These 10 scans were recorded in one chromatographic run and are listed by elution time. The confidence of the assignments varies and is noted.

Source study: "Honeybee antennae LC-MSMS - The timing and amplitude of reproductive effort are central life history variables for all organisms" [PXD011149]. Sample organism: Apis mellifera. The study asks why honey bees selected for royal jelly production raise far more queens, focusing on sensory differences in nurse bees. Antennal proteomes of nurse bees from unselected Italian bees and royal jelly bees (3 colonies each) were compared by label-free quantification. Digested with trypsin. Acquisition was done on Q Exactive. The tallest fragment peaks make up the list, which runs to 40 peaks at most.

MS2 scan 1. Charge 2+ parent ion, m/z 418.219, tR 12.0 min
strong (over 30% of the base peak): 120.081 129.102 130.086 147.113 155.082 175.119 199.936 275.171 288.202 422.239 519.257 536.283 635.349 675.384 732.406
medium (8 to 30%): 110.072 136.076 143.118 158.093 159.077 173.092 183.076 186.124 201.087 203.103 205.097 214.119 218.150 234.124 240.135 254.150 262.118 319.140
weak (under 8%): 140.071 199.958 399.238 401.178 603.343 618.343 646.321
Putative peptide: EAVNFGAK - 99%
Modified residues: none
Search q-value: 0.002
Taxon: Apis mellifera
Precursor neutral mass: 834.423 Da
Order not shown by the fragments: E1-A2
What each peak is: 147.11 -> y1 | 218.15 -> y2 | 275.17 -> y3 | 422.24 -> y4 | 536.28 -> y5 | 635.35 -> y6 | 201.09 -> b2 | 129.10 -> y1-H2O | 130.09 -> y1-NH3 | 519.26 -> y5-NH3 | 183.08 -> b2-H2O | 173.09 -> a2 | 186.12 -> int. VN-CO | 205.10 -> int. FG | 214.12 -> int. VN | 234.12 -> int. NF-CO | 262.12 -> int. NF | 319.14 -> int. NFG | 120.08 -> imm. F

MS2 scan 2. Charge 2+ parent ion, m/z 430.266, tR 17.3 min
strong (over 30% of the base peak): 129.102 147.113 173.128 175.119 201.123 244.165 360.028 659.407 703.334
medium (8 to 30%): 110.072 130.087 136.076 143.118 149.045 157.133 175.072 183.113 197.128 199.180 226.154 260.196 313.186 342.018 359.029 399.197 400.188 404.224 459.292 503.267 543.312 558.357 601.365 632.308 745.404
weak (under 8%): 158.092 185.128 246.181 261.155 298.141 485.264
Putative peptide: SLTVAQIK - 90%
Modified residues: none
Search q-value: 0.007
Taxon: Apis mellifera
Precursor neutral mass: 858.517 Da
Order not shown by the fragments: S1-L2, A5-Q6
What each peak is: 147.11 -> y1 | 260.20 -> y2 | 459.29 -> y4 | 558.36 -> y5 | 659.41 -> y6 | 201.12 -> b2 | 129.10 -> y1-H2O | 130.09 -> y1-NH3 | 183.11 -> b2-H2O | 173.13 -> a2 | 313.19 -> int. AQI

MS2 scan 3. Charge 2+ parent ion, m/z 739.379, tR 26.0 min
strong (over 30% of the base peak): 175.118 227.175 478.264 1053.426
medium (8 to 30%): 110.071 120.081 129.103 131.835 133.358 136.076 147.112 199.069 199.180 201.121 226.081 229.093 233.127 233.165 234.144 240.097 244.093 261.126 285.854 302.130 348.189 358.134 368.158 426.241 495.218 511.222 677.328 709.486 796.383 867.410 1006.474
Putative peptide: unidentified
Precursor neutral mass: 1476.743 Da

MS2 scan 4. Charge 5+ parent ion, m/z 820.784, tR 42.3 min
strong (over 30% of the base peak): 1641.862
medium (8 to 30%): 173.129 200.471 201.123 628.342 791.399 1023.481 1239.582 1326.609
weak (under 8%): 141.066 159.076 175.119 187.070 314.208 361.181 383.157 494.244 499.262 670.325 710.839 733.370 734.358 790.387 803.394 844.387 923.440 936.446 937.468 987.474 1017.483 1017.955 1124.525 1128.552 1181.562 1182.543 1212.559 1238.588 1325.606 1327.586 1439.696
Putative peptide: unknown
Precursor neutral mass: 4098.884 Da

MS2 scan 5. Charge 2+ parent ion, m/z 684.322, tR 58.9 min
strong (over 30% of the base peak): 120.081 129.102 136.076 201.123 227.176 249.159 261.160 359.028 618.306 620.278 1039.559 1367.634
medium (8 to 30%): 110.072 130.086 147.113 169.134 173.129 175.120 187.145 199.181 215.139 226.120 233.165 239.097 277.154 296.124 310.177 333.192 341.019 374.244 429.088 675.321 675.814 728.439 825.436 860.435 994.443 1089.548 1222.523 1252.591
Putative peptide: not identified
Precursor neutral mass: 1366.629 Da

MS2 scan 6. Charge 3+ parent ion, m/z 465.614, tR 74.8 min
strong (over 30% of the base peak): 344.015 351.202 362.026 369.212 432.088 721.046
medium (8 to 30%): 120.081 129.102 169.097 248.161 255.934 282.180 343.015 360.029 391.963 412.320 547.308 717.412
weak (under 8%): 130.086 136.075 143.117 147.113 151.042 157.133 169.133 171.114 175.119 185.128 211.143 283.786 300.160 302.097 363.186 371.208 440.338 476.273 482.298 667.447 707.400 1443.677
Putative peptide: no reliable match
Precursor neutral mass: 1393.820 Da

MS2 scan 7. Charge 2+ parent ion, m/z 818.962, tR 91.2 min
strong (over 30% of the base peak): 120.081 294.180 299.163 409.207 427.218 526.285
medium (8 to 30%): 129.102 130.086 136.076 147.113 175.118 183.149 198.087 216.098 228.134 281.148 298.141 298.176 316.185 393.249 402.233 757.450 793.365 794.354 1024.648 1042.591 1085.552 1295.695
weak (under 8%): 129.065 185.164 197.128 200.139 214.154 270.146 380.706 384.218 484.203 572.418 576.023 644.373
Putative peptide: no peptide assigned
Precursor neutral mass: 1635.909 Da

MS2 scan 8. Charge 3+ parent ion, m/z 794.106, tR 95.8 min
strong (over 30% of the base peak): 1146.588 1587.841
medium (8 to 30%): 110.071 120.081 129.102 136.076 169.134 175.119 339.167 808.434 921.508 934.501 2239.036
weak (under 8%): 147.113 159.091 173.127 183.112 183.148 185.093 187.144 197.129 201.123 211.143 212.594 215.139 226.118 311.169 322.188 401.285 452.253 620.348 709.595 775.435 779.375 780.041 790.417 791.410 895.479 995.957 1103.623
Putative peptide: LAHTGQSILVTLPDSQVAQVFR - 90%
Modified residues: none
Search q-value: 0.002
Taxon: Apis mellifera
Precursor neutral mass: 2379.296 Da
Order not shown by the fragments: L1-H3, T4-I8, V10-L12, P13-D14, S15-V17, A18-F21
What each peak is: 175.12 -> y1 | 620.35 -> y5 | 934.50 -> y8 | 1146.59 -> y10 | 322.19 -> b3 | 808.43 -> b8 | 921.51 -> b9 | 339.17 -> b7-H2O^2 | 790.42 -> b8-H2O | 791.41 -> b8-NH3 | 452.25 -> b9-H2O^2 | 1103.62 -> b11-H2O | 173.13 -> int. SI-CO | 183.11 -> int. SI-H2O | 183.15 -> int. LP-CO | 187.14 -> int. TL-CO | 197.13 -> int. TL-H2O | 201.12 -> int. SI | 211.14 -> int. LP | 215.14 -> int. TL | 110.07 -> imm. H | 120.08 -> imm. F

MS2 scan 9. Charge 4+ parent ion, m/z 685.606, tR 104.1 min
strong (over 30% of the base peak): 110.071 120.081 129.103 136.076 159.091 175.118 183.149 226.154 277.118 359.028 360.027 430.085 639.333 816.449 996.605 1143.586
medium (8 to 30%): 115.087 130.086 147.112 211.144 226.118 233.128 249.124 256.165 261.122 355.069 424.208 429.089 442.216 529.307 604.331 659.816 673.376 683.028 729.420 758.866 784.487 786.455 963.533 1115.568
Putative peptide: PKPKPQEGEDPDPTPYLFVSLEQK - 90%
Modified residues: none
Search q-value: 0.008
Taxon: Apis mellifera
Precursor neutral mass: 2738.395 Da
Order not shown by the fragments: P1-K2, P3-D12, P13-T14, P15-V19, S20-Q23
What each peak is: 147.11 -> y1 | 604.33 -> y5 | 226.15 -> b2 | 659.82 -> b12^2 | 758.87 -> b14^2 | 129.10 -> y1-H2O | 130.09 -> y1-NH3 | 120.08 -> imm. F | 136.08 -> imm. Y

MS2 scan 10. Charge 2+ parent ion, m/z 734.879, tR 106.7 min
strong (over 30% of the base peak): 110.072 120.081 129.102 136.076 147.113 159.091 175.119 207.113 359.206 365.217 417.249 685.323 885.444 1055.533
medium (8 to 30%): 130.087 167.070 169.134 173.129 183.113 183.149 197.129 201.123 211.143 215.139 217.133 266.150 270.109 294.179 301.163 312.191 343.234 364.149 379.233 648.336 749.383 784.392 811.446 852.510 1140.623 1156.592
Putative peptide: LDDSNLFWIAFK - 75% or other - 25%
Precursor neutral mass: 1467.743 Da
What each peak is: 147.11 -> y1 | 294.18 -> y2 | 365.22 -> y3 | 811.45 -> y6 | 129.10 -> y1-H2O | 130.09 -> y1-NH3 | 201.12 -> a2 | 120.08 -> imm. F | 159.09 -> imm. W